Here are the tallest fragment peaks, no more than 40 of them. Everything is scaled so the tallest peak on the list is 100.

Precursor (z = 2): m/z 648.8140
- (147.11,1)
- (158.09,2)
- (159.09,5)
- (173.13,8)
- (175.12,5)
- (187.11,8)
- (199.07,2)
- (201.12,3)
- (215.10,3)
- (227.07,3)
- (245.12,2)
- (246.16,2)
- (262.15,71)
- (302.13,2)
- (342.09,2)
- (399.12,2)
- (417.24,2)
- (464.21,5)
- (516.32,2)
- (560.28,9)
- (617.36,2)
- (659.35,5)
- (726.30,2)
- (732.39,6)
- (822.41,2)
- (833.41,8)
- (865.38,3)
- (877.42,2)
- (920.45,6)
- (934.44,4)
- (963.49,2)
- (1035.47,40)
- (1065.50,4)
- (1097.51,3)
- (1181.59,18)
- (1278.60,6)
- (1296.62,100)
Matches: {"DVSIRFDSDSR": "confident, 99%"}
Molecular formula: C53H85N17O21; Intensity explained: 82%; Backbone bonds with an ion: 8 of 10; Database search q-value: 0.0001; Organism: Caenorhabditis elegans; Precursor neutral mass: 1295.613 Da; Order taken from the database: I4-R5, F6-D7
Peak labels:
ion	m/z
y1	175.12
y2	262.15
y4	464.21
y6	726.30
y10	1181.59
b2	215.10
b3	302.13
b7	833.41
b8	920.45
b9	1035.47
y1-NH3	158.09
y2-NH3	245.12
y7-NH3	865.38
y9-NH3	1065.50
a2	187.11
prec	1296.62
int(SI-CO)	173.13
int(SI)	201.12

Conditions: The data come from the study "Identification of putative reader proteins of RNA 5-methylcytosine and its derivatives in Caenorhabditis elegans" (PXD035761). organism=Caenorhabditis elegans. The sample: material: whole worm lysate, RNA bait pulldown; time: gravid adult; medium: NGM plates with E. coli HB101. Peptides were generated by digestion with trypsin. Instrument for these spectra: Q Exactive. Where isotope peaks gave a fragment's charge, it was converted to its singly charged m/z.